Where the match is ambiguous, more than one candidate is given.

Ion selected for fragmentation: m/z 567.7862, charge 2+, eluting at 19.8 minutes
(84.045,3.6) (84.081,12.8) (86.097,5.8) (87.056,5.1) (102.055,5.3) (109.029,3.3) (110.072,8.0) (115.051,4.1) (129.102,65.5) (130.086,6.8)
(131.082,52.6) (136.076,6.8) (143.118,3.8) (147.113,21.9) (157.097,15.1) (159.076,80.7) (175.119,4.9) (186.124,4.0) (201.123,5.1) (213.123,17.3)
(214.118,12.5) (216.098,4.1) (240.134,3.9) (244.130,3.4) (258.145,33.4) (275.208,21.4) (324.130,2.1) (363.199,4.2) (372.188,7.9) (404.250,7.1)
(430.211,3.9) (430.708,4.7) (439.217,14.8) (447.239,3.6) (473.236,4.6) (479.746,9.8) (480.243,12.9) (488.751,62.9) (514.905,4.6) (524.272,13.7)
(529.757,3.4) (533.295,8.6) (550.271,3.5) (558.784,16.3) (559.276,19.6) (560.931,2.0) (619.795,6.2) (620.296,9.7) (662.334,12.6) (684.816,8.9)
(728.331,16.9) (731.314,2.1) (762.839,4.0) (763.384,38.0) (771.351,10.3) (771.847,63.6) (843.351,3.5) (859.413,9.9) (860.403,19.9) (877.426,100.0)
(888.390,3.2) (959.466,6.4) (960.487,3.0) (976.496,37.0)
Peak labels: 84.045 immonium E-H2O, 84.081 immonium K-NH3, 87.056 immonium N, 102.055 immonium E, 129.102 y_1-H2O, 130.086 y_1-NH3, 131.082 a_2, 147.113 y_1, 159.076 b_2, 186.124 int. VN-CO, 214.118 int. VN, 216.098 int. NT, 240.134 b_3-H2O, 258.145 b_3, 275.208 y_2, 372.188 b_4, 404.250 y_3, 430.211 y_7-H2O++, 430.708 y_7-NH3++, 439.217 y_7++, 473.236 b_5, 479.746 y_8-H2O++, 480.243 y_8-NH3++, 488.751 y_8++, 524.272 y_9++, 533.295 y_4, 558.784 parent-H2O++, 559.276 parent-NH3++, 662.334 y_5, 731.314 b_7, 763.384 y_6, 859.413 y_7-H2O, 860.403 y_7-NH3, 877.426 y_7, 959.466 y_8-NH3, 976.496 y_8
Top candidate: SAVNTEEEKK
Match confidence: 99%
Could also be: none
Modifications: none
Formula: C46H79N13O20
Error: +1.2 ppm
Matched intensity: 76%
Protein match: Alpha-mannosidase 2 (MAN2A1, Q16706)
Organism: Homo sapiens
Observed mass: 1133.558 Da

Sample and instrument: Taxon: Homo sapiens. Sample details: material: glioblastoma cell line cells. Ions fragmented via HCD.